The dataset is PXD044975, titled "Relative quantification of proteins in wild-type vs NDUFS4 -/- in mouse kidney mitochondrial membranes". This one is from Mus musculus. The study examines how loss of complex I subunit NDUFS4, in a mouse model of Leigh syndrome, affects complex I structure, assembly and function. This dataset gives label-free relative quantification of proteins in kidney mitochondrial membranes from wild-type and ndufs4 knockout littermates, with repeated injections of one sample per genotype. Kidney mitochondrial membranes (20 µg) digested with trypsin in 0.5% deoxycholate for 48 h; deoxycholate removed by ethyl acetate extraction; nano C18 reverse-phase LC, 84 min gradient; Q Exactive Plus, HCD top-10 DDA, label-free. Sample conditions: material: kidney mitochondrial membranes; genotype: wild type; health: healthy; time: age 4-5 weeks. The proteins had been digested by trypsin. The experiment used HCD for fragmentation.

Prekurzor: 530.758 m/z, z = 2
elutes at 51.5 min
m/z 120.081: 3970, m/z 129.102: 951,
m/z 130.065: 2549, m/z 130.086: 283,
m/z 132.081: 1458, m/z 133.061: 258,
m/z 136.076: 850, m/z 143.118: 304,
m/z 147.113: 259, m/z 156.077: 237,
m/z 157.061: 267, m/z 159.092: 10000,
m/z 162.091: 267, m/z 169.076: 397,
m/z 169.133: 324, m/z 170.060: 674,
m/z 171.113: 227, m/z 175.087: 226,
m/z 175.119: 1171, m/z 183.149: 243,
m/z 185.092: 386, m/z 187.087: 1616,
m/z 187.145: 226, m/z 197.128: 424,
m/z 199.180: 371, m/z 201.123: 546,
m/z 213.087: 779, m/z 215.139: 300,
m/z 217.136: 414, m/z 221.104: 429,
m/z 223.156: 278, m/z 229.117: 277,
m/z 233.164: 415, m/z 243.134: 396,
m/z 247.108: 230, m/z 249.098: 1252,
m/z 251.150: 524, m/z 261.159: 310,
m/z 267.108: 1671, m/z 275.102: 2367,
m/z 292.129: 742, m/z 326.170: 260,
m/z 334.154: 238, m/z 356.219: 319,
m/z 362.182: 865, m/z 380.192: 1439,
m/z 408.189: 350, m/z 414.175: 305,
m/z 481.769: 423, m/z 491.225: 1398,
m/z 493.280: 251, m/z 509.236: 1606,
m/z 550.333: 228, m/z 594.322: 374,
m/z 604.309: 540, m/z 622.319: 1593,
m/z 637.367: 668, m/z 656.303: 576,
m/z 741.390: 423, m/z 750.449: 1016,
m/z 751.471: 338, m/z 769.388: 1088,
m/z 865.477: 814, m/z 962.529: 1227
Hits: {"EHLELFWS": "95%"}
Modifications: none | Calculated mass: 1059.5025 Da | Share of listed intensity explained: 54% | Bond coverage: 5 of 7 | Observed mass: 1059.501 Da | Termini: one end was not made by the enzyme
Fragment assignments:
m/z 120.081: 3970 immonium F, m/z 129.102: 951 ?,
m/z 130.065: 2549 ?, m/z 130.086: 283 ?,
m/z 132.081: 1458 ?, m/z 133.061: 258 ?,
m/z 136.076: 850 ?, m/z 143.118: 304 ?,
m/z 147.113: 259 ?, m/z 156.077: 237 ?,
m/z 157.061: 267 ?, m/z 159.092: 10000 immonium W,
m/z 162.091: 267 ?, m/z 169.076: 397 ?,
m/z 169.133: 324 ?, m/z 170.060: 674 ?,
m/z 171.113: 227 ?, m/z 175.087: 226 ?,
m/z 175.119: 1171 ?, m/z 183.149: 243 ?,
m/z 185.092: 386 ?, m/z 187.087: 1616 ?,
m/z 187.145: 226 ?, m/z 197.128: 424 ?,
m/z 199.180: 371 ?, m/z 201.123: 546 ?,
m/z 213.087: 779 ?, m/z 215.139: 300 internal LE-CO,
m/z 217.136: 414 ?, m/z 221.104: 429 ?,
m/z 223.156: 278 internal HL-CO, m/z 229.117: 277 ?,
m/z 233.164: 415 internal LF-CO, m/z 243.134: 396 internal LE,
m/z 247.108: 230 ?, m/z 249.098: 1252 b2-H2O,
m/z 251.150: 524 internal HL, m/z 261.159: 310 internal LF,
m/z 267.108: 1671 b2, m/z 275.102: 2367 ?,
m/z 292.129: 742 y2, m/z 326.170: 260 ?,
m/z 334.154: 238 internal FW, m/z 356.219: 319 internal LEL,
m/z 362.182: 865 b3-H2O, m/z 380.192: 1439 b3,
m/z 408.189: 350 ?, m/z 414.175: 305 ?,
m/z 481.769: 423 ?, m/z 491.225: 1398 b4-H2O,
m/z 493.280: 251 internal HLEL, m/z 509.236: 1606 b4,
m/z 550.333: 228 ?, m/z 594.322: 374 a5,
m/z 604.309: 540 b5-H2O, m/z 622.319: 1593 b5,
m/z 637.367: 668 ?, m/z 656.303: 576 ?,
m/z 741.390: 423 a6, m/z 750.449: 1016 ?,
m/z 751.471: 338 ?, m/z 769.388: 1088 b6,
m/z 865.477: 814 ?, m/z 962.529: 1227 ?